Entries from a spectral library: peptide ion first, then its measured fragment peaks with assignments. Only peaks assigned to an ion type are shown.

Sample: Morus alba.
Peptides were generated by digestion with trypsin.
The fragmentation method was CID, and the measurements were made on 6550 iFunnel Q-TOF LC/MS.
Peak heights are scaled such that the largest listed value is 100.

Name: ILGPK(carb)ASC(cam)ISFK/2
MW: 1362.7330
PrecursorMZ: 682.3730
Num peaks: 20
86.096 40 Imm-L/I
120.082 6 Imm-F
199.178 29 a2
227.172 35 b2
284.193 13 b3
432.191 7 internal ASC(cam)I
492.273 8 b9++
532.263 16 y9-NH3++
540.778 94 y9++
569.291 100 y10++
606.359 6 b6-NH3
625.836 10 y11++
673.854 20 prec-NH3++
741.350 12 y6
812.396 20 y7
983.511 6 y8
1063.508 7 y9-NH3
1120.554 12 y10-NH3
1137.560 13 y10
1138.567 17 y10 13C
Est. probability: 90%